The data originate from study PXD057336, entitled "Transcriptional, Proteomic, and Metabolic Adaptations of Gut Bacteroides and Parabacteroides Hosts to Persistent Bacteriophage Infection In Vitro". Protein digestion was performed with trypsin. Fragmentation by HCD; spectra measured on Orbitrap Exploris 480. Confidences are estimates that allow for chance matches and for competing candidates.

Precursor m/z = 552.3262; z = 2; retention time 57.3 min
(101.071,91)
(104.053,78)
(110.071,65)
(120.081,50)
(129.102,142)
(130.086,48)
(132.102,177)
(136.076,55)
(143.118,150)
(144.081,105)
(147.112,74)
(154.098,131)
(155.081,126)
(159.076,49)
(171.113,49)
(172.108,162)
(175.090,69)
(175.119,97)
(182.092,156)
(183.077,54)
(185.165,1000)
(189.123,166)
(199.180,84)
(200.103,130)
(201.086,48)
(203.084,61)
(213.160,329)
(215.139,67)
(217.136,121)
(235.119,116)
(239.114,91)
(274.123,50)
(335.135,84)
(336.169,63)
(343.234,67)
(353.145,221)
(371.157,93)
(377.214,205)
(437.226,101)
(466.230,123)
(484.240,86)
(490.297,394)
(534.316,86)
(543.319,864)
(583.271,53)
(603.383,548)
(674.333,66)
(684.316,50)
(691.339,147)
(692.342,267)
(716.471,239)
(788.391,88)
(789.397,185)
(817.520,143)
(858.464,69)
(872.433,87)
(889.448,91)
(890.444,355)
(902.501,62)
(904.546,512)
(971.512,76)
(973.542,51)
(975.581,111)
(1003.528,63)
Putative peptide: QASTLLLTTR
Conf.: almost certain
Modified residues: none | Formula: C47H86N14O16 | Mass error: +2.9 ppm | Bonds covered: 8 of 9 | Neutral mass: 1102.638 Da
Fragment assignments:
101.071 → a1
172.108 → a2
175.119 → y1
182.092 → b2-H2O
183.077 → b2-NH3
200.103 → b2
371.157 → b4-NH3
377.214 → y3
484.240 → b5-NH3
490.297 → y4
543.319 → parent-H2O 2+
603.383 → y5
716.471 → y6
817.520 → y7
904.546 → y8
975.581 → y9